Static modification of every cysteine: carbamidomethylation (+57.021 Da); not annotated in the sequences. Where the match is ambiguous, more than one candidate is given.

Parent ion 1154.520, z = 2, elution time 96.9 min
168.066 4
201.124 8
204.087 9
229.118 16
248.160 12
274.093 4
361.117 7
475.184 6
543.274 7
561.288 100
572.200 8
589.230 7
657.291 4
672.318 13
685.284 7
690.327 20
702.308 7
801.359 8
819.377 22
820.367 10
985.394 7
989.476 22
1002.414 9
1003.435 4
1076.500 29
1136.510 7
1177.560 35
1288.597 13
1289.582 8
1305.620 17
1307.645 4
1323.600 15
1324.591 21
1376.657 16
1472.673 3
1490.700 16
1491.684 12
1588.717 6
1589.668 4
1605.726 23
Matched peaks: 248.160 -> y2+ +TK | 561.288 -> y5+ +PSE | 690.327 -> y6+ +E | 819.377 -> y7+ +E | 989.476 -> y9+ +GI | 1076.500 -> y10+ +S | 1177.560 -> y11+ +T | 1305.620 -> y12+ +Q | 1376.657 -> y13+ +A | 1490.700 -> y14+ +N | 1605.726 -> y15+ +D | 229.118 -> b2+ +VE | 475.184 -> b4+ +MD | 589.230 -> b5+ +N | 702.308 -> b6+ +L | 1002.414 -> b9+ +DNA | 543.274 -> y5-H2O+ | 672.318 -> y6-H2O+ | 801.359 -> y7-H2O+ | 1288.597 -> y12-NH3+ | 1472.673 -> y14-H2O+ | 1588.717 -> y15-NH3+ | 572.200 -> b5-NH3+ | 685.284 -> b6-NH3+ | 985.394 -> b9-NH3+ | 201.124 -> a2+ | 361.117 -> MDN internal
Putative peptide: VEMDNLDNAQTSGIEEPSETK with an M+1 precursor (prob. 90%)
Monoisotopic mass: 2306.0220 Da
Share of listed intensity explained: 81%
Cleavages seen: 14 of 20
Protein: Remodeling and spacing factor 1 (RSF1, Q96T23)
Neutral mass: 2307.025 Da (M+1 peak)

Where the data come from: Sample source (organism): Homo sapiens. The sample: strain: OVISE; material: cultured cells; genotype: ARID1A mutant with tet-inducible wild-type ARID1A; treatment: vehicle (DMSO); time: 96 h; medium: RPMI 1640 with 10% fetal calf serum. The proteins were cleaved with trypsin. The fragments were produced by HCD.